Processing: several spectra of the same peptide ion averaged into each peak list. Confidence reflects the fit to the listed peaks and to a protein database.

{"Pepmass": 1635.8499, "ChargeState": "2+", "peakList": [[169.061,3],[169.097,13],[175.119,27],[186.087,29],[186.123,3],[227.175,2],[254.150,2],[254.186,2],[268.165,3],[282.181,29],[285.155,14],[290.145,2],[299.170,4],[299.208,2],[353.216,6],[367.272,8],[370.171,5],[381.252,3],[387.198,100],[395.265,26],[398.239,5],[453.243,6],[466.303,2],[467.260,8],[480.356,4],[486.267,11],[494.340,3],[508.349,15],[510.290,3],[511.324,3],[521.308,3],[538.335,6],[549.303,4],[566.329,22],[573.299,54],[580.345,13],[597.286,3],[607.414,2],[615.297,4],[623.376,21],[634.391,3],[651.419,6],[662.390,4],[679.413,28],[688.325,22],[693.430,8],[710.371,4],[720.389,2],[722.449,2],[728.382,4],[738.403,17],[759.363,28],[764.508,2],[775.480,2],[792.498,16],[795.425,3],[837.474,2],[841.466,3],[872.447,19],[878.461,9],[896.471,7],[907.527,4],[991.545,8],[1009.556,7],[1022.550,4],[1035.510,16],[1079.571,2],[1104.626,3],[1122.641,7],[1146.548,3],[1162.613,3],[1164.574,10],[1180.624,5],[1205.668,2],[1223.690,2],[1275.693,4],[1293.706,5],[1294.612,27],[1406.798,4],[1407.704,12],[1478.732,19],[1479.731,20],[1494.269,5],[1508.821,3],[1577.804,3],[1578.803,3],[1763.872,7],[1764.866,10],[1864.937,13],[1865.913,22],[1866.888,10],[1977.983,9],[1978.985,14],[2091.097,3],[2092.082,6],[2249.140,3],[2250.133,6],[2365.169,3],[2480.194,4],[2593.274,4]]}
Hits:
#1 GQVPALLLDDGTLLTEGVAIMQYLADSVPDR [0.80]
#2 (cam)-QVPALLLDDGTLLTEGVAIMQYLADSVPDR [0.10]
Explained peaks (best match): b2-NH3 (169.06), internal PA (169.10), y1 (175.12), b2 (186.09), internal LL (227.18), internal VPA (268.17), internal PAL (282.18), b3 (285.16), y2 (290.15), y3-NH3 (370.17), internal VPAL (381.25), y3 (387.20), internal PALL (395.27), b5 (453.24), y4 (486.27), internal PALLL (508.35), a6 (538.34), b6-NH3 (549.30), b6 (566.33), y5 (573.30), internal PALLLD (623.38), a7 (651.42), b7-NH3 (662.39), b7 (679.41), y6 (688.33), y7 (759.36), a8 (764.51), b8 (792.50), y8 (872.45), b9 (907.53), b10 (1022.55), y9 (1035.51), b11 (1079.57), y10-NH3 (1146.55), b12-H2O (1162.61), b12 (1180.62), b13-H2O (1275.69), b13 (1293.71), y11 (1294.61), b14 (1406.80), y12 (1407.70), y13 (1478.73), y13 iso1 (1479.73), y14 (1577.80), y14 iso1 (1578.80), y16 (1763.87), y16 iso1 (1764.87), y18 (1977.98), y18 iso1 (1978.99), y19 (2091.10), y19 iso1 (2092.08), y21 (2249.14), y21 iso1 (2250.13)

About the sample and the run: Sample organism: Escherichia coli. Ions fragmented via HCD.